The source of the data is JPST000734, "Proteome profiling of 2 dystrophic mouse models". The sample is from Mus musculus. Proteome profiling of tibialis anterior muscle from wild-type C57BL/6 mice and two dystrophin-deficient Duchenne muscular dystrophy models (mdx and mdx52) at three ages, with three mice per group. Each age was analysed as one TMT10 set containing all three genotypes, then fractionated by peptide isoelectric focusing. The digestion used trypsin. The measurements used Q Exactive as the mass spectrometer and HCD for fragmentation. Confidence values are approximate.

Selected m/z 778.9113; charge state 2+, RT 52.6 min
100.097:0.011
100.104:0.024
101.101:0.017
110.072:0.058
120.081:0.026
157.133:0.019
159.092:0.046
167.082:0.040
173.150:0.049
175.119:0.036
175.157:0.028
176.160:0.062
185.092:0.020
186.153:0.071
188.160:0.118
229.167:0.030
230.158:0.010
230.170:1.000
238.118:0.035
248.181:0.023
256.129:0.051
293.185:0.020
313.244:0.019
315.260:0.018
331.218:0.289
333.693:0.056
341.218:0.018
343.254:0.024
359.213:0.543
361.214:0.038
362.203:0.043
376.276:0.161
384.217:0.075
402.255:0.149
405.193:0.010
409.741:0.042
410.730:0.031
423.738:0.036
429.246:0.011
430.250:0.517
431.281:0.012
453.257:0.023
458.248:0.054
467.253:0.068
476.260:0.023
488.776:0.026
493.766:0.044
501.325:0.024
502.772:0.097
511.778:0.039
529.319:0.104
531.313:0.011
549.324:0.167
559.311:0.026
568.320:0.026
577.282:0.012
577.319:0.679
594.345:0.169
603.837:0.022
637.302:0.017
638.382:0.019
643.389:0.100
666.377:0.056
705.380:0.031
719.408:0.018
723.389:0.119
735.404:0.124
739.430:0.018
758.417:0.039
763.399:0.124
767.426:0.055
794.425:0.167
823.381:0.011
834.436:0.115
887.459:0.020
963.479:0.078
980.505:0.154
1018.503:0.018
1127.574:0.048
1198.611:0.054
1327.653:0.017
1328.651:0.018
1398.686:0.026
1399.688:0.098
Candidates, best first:
* [+229.1629]-EAFWAEW[+31.9898]K[+229.1629]: probable
Modified residues: a TMT 6/10/11-plex tag on the N-terminus, dioxidation on W7 and a TMT 6/10/11-plex tag on K8
Formula: C69[13C]8H107N13[15N]2O19
Calculated monoisotopic mass: 1555.8077 Da
Fragment assignments: 376.276 -> y1 | 594.345 -> y2 | 723.389 -> y3 | 794.425 -> y4 | 980.505 -> y5 | 1127.574 -> y6 | 1198.611 -> y7 | 359.213 -> b1 | 430.250 -> b2 | 577.319 -> b3 | 763.399 -> b4 | 834.436 -> b5 | 963.479 -> b6 | 705.380 -> y3-H2O | 559.311 -> b3-H2O | 331.218 -> a1 | 402.255 -> a2 | 549.324 -> a3 | 735.404 -> a4 | 405.193 -> int AFW | 120.081 -> F immonium | 159.092 -> W immonium | 230.170 -> intact tag